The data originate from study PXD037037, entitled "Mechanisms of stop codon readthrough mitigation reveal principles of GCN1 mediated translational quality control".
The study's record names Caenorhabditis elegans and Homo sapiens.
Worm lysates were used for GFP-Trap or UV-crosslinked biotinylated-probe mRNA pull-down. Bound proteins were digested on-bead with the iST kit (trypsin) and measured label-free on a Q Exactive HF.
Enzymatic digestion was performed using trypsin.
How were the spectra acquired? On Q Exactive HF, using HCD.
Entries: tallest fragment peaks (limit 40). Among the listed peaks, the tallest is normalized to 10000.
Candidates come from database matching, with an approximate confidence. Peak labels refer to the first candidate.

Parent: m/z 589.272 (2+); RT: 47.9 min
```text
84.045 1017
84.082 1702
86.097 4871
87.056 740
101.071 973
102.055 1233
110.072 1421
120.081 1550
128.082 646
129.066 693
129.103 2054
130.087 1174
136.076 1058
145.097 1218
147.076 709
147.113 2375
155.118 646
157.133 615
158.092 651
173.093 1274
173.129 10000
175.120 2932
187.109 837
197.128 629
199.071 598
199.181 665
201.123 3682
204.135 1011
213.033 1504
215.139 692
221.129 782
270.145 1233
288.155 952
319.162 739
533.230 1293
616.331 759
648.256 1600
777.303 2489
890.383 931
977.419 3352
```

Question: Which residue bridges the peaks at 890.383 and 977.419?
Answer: The spacing comes out at 87.036. That corresponds to serine (S), residue mass 87.032.

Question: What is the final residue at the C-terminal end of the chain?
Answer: Arginine [R].

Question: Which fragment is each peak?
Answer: 84.045 [immonium E-H2O] | 86.097 [immonium L/I] | 87.056 [immonium N] | 102.055 [immonium E] | 158.092 [y1-NH3] | 173.129 [a2] | 175.120 [y1] | 201.123 [b2] | 270.145 [b3-H2O] | 288.155 [b3] | 533.230 [y4] | 648.256 [y5] | 777.303 [y6] | 890.383 [y7] | 977.419 [y8]

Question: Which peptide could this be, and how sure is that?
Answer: SLSLEDENDR
Chance of being right: 99%

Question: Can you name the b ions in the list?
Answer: b2 and b3.

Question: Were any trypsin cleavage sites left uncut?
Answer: No site was missed.

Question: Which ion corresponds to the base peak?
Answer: The peak at m/z 173.129 is the ion a2, which here means the first 2 residues (SL), charge 1+, minus CO.